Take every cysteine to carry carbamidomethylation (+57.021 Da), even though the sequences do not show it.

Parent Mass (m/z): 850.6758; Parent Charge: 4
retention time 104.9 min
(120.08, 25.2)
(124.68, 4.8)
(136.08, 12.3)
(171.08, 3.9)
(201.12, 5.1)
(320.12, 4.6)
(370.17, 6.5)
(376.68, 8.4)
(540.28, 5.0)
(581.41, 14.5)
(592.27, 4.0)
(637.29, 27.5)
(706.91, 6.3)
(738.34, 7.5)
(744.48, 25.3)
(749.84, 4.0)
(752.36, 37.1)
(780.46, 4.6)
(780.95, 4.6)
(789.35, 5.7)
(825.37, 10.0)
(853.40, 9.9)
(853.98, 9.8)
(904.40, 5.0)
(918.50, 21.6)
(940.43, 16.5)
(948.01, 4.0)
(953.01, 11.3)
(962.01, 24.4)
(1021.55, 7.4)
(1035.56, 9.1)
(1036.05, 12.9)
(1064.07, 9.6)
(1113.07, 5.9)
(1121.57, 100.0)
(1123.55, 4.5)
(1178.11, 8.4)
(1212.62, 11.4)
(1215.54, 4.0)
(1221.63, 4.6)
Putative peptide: KKRRTSSQSIGQVMPNSRQEDPGPIQSQME (60%) or something else (40%)
Neutral mass: 3398.674 Da
Fragment ions:
(120.08, 25.2) (n/a)
(124.68, 4.8) (n/a)
(136.08, 12.3) (n/a)
(171.08, 3.9) (n/a)
(201.12, 5.1) (n/a)
(320.12, 4.6) (n/a)
(370.17, 6.5) (n/a)
(376.68, 8.4) (n/a)
(540.28, 5.0) (n/a)
(581.41, 14.5) (n/a)
(592.27, 4.0) (n/a)
(637.29, 27.5) (n/a)
(706.91, 6.3) (n/a)
(738.34, 7.5) (n/a)
(744.48, 25.3) (n/a)
(749.84, 4.0) (n/a)
(752.36, 37.1) (n/a)
(780.46, 4.6) (n/a)
(780.95, 4.6) (n/a)
(789.35, 5.7) (n/a)
(825.37, 10.0) (n/a)
(853.40, 9.9) (n/a)
(853.98, 9.8) (n/a)
(904.40, 5.0) (n/a)
(918.50, 21.6) (n/a)
(940.43, 16.5) (n/a)
(948.01, 4.0) (n/a)
(953.01, 11.3) (n/a)
(962.01, 24.4) (n/a)
(1021.55, 7.4) (b18²⁺)
(1035.56, 9.1) (n/a)
(1036.05, 12.9) (n/a)
(1064.07, 9.6) (n/a)
(1113.07, 5.9) (n/a)
(1121.57, 100.0) (n/a)
(1123.55, 4.5) (n/a)
(1178.11, 8.4) (n/a)
(1212.62, 11.4) (n/a)
(1215.54, 4.0) (n/a)
(1221.63, 4.6) (n/a)

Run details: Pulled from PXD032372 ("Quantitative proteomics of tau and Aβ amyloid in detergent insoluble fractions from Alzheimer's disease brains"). Biological source: Homo sapiens. Conditions of this sample: material: frontal cortex; clinical group: Alzheimer's disease. The peptides result from digestion with Lys-N. Spectra were recorded on Orbitrap Eclipse using HCD fragmentation.